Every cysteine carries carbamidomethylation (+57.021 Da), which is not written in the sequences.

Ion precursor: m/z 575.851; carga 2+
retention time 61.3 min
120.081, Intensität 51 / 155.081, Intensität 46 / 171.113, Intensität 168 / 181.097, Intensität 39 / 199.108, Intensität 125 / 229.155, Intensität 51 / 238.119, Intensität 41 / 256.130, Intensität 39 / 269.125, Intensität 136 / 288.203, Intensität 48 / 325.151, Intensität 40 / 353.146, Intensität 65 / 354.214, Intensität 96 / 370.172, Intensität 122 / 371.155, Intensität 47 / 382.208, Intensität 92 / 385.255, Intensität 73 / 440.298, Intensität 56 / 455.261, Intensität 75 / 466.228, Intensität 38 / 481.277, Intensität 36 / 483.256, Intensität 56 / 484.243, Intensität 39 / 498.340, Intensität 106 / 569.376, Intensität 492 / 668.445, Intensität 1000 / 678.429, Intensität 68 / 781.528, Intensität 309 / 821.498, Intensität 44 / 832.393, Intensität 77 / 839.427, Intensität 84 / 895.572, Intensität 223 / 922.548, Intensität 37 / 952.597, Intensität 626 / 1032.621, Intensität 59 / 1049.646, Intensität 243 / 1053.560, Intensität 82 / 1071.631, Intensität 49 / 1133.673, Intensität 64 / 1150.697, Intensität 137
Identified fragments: {"229.16": "y2", "385.26": "y3", "498.34": "y4", "569.38": "y5", "668.45": "y6", "781.53": "y7", "895.57": "y8", "952.60": "y9", "1049.65": "y10", "199.11": "b2", "256.13": "b3", "370.17": "b4", "483.26": "b5", "922.55": "b9", "1032.62": "y10-NH3", "181.10": "b2-H2O", "238.12": "b3-H2O", "353.15": "b4-NH3", "466.23": "b5-NH3", "171.11": "a2", "455.26": "a5", "1150.70": "precursor", "155.08": "internal PG", "269.13": "internal PGN", "382.21": "internal PGNI", "440.30": "internal VAIR", "481.28": "internal PGNIV"}
Hits:
1) TPGNIVAIRPL: 99%
Chemical formula: C52H91N15O14
Cleavages seen: 9 of 10
Observed mass: 1149.687 Da
Peptide ends: one end was not made by the enzyme
Stretches of unproven order: P10-L11

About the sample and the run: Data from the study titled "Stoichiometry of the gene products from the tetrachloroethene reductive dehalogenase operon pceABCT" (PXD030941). Cleavage enzyme: trypsin. What were the spectra measured on? Orbitrap Exploris 480.